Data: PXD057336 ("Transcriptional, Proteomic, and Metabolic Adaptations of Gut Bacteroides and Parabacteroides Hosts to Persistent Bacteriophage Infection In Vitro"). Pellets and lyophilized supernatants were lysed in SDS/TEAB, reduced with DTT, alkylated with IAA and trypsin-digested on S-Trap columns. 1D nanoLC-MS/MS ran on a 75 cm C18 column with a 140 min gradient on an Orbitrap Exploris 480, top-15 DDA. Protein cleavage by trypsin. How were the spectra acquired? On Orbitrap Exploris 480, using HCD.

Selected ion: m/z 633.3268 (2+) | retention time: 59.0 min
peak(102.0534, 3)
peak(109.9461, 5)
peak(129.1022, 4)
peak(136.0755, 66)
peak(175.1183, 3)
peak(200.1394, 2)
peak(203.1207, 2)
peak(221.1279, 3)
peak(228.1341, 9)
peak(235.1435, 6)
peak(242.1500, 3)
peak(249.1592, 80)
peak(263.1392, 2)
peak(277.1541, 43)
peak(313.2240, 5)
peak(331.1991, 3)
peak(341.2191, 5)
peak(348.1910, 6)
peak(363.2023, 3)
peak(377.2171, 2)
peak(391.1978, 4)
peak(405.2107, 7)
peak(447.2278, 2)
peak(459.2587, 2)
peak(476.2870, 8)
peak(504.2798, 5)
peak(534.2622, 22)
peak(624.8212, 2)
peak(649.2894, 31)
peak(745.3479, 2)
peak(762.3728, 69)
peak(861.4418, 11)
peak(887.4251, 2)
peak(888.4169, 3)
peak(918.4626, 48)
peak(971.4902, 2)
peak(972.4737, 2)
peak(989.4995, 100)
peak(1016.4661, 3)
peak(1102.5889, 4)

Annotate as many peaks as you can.
ion	m/z
Imm-Y	136.08
y(1)	175.12
int AGV	228.13
int LAG	242.15
a(2)	249.16
b(2)	277.15
int LAGV	341.22
b(3)	348.19
a(4)	377.22
b(4)	405.21
y(4)	447.23
a(5)	476.29
b(5)	504.28
y(5)	534.26
y(6)	649.29
y(7)-NH3	745.35
y(7)	762.37
y(8)	861.44
y(9)	918.46
y(10)-H2O	971.49
y(10)-NH3	972.47
y(10)	989.50
y(11)	1102.59

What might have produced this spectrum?
  YLAGVLDSNASR (99%)

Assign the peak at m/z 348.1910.
What appears at m/z 348.1910 is b(3), namely the first 3 residues (YLA), charge 1+.